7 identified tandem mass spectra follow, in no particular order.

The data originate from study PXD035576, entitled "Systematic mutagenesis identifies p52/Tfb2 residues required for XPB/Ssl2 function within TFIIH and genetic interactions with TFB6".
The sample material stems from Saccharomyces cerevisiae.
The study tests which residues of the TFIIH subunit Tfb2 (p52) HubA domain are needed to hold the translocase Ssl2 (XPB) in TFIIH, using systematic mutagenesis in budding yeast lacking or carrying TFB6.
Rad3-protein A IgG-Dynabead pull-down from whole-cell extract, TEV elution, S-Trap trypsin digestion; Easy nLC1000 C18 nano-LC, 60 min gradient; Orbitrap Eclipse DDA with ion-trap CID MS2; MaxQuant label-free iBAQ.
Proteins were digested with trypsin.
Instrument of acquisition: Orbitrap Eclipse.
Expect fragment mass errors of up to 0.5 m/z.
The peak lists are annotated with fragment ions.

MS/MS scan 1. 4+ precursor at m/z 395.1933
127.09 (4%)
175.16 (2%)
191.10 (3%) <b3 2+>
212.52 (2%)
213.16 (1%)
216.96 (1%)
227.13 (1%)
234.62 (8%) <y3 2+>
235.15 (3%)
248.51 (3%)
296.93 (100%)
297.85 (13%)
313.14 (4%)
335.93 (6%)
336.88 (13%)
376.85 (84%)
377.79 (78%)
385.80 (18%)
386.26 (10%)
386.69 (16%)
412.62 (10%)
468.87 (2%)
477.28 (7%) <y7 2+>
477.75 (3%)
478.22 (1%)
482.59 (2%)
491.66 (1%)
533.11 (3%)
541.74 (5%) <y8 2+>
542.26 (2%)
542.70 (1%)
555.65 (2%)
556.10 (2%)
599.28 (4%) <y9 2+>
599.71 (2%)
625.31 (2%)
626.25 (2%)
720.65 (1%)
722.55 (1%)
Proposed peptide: SRHDEIENEHRR
Confidence in the match: 90%
Theoretical neutral mass: 1576.7455 Da
Matched intensity: 6%
Stretches of unproven order: S1-H3, I6-E9, H10-R12

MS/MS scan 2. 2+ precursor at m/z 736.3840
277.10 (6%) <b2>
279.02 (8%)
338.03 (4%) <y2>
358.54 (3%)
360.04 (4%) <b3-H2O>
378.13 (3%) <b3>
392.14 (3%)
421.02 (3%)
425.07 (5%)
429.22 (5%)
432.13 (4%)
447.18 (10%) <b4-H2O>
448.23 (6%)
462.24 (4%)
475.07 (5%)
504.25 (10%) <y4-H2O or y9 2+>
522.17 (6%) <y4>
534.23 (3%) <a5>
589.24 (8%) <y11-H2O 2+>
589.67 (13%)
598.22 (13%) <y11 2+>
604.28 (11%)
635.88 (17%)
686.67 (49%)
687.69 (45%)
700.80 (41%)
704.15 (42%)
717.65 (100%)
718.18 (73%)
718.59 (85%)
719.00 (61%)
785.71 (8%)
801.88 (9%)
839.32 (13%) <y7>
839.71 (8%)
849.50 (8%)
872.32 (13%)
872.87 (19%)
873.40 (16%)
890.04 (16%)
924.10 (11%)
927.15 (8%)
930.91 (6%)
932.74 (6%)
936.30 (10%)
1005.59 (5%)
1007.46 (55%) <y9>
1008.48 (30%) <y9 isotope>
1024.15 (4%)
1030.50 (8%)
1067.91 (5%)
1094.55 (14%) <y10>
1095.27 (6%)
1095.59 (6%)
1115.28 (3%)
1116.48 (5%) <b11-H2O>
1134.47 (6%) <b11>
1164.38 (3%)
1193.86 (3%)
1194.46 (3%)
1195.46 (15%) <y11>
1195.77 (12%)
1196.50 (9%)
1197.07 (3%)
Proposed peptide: LYTSPATCLAIYR
Confidence in the match: 90%

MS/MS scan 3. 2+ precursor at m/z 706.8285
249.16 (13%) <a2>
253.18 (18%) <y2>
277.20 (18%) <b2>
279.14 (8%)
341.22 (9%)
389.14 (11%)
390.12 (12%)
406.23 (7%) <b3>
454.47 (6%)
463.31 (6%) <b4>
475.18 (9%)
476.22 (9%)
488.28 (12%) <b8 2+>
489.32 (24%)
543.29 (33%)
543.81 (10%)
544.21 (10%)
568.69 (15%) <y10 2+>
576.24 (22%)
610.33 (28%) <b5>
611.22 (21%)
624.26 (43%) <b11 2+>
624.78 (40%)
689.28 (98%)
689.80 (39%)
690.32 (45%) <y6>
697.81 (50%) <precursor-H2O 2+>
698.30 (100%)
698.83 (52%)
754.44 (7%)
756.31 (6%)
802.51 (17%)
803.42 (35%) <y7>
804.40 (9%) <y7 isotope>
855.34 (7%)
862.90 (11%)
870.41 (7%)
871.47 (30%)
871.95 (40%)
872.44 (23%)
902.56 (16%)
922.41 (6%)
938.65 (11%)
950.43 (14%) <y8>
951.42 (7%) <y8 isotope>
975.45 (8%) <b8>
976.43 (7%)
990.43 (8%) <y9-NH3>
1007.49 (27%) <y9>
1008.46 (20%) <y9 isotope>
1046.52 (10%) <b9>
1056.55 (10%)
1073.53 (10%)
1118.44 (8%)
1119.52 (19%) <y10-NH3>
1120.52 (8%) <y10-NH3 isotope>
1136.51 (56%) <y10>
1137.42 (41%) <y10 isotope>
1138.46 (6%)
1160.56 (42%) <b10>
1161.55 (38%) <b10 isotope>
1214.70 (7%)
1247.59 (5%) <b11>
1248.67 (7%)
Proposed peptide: IYEGFLDHANSF
Confidence in the match: 99%
Theoretical neutral mass: 1411.6408 Da
Matched intensity: 45%
Stretches of unproven order: I1-Y2, D7-H8

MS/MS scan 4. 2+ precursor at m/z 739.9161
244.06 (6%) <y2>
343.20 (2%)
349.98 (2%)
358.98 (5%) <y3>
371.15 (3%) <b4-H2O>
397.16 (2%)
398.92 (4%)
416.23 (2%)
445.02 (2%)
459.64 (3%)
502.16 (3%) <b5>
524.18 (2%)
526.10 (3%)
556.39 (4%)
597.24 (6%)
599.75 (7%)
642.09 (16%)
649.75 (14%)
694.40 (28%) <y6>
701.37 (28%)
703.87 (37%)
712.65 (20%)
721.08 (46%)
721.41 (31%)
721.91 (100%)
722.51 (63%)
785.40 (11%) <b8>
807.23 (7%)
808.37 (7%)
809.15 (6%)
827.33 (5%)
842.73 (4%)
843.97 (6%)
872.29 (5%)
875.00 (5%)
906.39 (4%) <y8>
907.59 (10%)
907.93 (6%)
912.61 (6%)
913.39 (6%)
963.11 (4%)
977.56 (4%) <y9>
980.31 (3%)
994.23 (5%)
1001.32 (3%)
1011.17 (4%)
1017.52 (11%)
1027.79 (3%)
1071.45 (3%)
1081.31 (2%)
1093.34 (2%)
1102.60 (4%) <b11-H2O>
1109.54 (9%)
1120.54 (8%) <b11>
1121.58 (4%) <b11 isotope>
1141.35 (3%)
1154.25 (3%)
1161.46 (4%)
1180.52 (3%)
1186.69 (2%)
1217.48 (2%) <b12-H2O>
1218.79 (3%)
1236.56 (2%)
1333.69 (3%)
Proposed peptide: GFIAIAVLSFTDPK
Confidence in the match: 90%
Theoretical neutral mass: 1477.8181 Da
Matched intensity: 13%
Stretches of unproven order: G1-I5, V7-L8, S9-T11, P13-K14

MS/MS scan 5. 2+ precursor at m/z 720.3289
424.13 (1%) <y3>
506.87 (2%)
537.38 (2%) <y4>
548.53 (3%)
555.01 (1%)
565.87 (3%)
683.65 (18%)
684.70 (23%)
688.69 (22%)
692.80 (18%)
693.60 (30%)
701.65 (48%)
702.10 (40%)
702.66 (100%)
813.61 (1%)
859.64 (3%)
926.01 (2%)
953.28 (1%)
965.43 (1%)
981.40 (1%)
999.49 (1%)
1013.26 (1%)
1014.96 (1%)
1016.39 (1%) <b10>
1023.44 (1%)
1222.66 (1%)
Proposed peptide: NNGSNTSNNINYK
Confidence in the match: 90%
Theoretical neutral mass: 1438.6437 Da
Matched intensity: 1%
Stretches of unproven order: N1-N9, N11-K13

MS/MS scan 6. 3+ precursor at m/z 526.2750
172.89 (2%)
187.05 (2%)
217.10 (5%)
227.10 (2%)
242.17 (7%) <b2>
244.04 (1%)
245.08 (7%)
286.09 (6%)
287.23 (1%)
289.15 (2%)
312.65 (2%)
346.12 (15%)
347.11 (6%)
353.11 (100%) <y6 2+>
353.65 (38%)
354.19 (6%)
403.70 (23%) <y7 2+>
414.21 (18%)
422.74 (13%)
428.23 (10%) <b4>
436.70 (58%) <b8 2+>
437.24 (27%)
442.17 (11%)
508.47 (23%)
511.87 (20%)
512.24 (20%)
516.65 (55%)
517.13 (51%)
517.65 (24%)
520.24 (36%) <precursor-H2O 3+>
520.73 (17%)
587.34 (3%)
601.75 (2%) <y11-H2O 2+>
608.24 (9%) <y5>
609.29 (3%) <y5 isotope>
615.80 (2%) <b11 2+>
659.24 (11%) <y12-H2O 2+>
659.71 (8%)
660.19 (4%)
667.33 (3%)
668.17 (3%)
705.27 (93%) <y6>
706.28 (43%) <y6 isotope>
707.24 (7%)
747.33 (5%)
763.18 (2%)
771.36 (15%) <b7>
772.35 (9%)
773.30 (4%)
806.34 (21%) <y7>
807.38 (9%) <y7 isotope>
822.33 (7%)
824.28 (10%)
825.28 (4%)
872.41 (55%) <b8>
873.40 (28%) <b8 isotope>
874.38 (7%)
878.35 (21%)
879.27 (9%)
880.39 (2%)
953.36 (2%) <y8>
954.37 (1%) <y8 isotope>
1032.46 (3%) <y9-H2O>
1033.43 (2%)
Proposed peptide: LKDAVPFTPFNGDR
Confidence in the match: 99%
Theoretical neutral mass: 1575.8045 Da
Matched intensity: 52%
Stretches of unproven order: L1-K2, D3-A4, V5-P6, F10-N11, G12-R14

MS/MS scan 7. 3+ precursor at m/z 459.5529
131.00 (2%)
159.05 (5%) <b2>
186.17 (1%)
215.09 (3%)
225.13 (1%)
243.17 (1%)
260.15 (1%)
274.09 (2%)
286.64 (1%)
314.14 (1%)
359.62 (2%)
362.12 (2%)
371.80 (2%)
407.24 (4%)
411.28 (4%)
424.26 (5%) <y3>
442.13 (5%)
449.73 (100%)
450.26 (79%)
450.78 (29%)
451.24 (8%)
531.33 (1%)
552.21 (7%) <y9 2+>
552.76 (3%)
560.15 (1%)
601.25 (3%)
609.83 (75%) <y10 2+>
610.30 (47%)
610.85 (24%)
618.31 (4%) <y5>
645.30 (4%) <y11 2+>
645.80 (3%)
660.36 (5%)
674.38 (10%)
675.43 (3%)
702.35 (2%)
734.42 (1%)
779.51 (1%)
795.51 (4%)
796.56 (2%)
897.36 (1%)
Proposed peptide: SADENNKPPNYK
Confidence in the match: 90%
Theoretical neutral mass: 1375.6368 Da
Matched intensity: 22%
Stretches of unproven order: E4-K7, N10-K12